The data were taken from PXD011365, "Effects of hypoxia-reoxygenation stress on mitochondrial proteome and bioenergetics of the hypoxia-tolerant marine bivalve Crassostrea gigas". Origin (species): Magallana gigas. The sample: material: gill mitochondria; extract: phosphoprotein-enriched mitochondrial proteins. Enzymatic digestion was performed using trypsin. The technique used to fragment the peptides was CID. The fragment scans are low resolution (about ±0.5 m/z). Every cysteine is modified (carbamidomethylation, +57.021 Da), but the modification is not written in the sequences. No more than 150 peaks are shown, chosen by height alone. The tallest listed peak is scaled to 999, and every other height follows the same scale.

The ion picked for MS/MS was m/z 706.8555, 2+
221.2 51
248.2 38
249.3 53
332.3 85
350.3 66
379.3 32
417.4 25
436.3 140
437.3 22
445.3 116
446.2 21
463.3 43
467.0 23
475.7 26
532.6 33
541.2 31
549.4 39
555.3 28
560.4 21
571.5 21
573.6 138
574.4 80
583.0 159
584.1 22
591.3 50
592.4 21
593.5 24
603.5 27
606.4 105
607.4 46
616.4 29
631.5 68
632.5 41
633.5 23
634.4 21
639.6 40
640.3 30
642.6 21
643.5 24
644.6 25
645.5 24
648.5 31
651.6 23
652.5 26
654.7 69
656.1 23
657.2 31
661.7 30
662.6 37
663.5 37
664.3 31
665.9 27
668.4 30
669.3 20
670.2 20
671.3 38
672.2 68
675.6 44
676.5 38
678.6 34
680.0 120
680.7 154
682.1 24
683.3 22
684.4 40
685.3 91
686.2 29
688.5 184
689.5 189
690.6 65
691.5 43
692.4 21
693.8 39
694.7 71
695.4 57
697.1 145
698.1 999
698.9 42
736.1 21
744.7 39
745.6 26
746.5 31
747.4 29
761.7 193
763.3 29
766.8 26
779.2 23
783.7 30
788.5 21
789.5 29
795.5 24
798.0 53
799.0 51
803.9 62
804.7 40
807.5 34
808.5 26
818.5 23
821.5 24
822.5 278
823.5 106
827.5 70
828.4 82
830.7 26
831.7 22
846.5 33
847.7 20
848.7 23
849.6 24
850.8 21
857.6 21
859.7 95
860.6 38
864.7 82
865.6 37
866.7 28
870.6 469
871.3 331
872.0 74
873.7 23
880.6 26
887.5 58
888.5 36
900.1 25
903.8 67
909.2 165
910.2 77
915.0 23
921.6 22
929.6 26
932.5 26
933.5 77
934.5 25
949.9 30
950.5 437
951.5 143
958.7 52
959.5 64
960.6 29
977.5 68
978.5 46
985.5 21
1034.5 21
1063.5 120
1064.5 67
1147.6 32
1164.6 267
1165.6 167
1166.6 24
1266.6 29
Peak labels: 221.2: a2, 248.2: y2, 332.3: b3-H2O, 350.3: b3, 379.3: y3, 436.3: y4, 437.3: y4 13C, 445.3: b4-H2O, 446.2: b4-H2O 13C, 463.3: b4, 549.4: y5, 583.0: y11²⁺, 591.3: b5, 592.4: b5 13C, 606.4: y6, 607.4: y6 13C, 689.5: y7-H2O or b6-NH3, 698.1: prec-H2O²⁺, 807.5: b7, 822.5: y8, 823.5: y8 13C, 932.5: y9-H2O, 950.5: y9, 951.5: y9 13C, 959.5: b9-H2O, 977.5: b9, 978.5: b9 13C, 1034.5: b10, 1063.5: y10, 1064.5: y10 13C, 1164.6: y11, 1165.6: b11, 1166.6: b11 13C, 1266.6: b12
Likeliest peptide: TFTIQDTGIGMTK (0.99)
Modified residues: none
Molecular formula: C61H101N15O21S
Calculated monoisotopic mass: 1411.7017 Da
Precursor mass error: -3.7 ppm
Intensity explained: 41%
Backbone bonds with an ion: 10 of 12
Observed mass: 1411.696 Da